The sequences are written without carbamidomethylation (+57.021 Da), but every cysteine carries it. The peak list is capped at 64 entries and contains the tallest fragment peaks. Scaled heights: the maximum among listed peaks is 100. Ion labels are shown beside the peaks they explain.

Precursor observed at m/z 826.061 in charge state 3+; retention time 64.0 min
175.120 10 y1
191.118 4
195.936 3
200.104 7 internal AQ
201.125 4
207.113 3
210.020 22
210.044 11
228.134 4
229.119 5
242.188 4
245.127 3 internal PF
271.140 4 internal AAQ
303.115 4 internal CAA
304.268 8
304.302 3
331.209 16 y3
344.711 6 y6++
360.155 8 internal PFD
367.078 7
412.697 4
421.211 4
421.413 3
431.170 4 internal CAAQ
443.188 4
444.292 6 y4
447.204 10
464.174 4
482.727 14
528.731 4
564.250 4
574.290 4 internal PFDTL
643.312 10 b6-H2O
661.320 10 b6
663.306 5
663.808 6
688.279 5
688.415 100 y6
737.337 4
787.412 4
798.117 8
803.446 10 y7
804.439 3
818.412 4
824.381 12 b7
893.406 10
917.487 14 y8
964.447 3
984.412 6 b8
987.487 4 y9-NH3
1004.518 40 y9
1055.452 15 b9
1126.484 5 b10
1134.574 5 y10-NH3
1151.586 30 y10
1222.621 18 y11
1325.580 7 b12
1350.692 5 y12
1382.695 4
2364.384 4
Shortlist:
1. SPFDTLYCAAQAFSNDPFLGVR (99%)
Formula: C112H162N28O34S
Calculated monoisotopic mass: 2475.1529 Da
Explained intensity: 66%
Bond coverage: 14 of 21
Protein: AMP-binding enzyme domain-containing protein (TGGT1_247760, S7WH93)
Position in protein: 72-93
Measured neutral mass: 2475.161 Da
Order taken from the database: S1-L6, P17-F18, G20-V21

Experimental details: The sample originates from Toxoplasma gondii GT1. Protein cleavage by trypsin. The mass spectrometer used for acquisition was Q Exactive.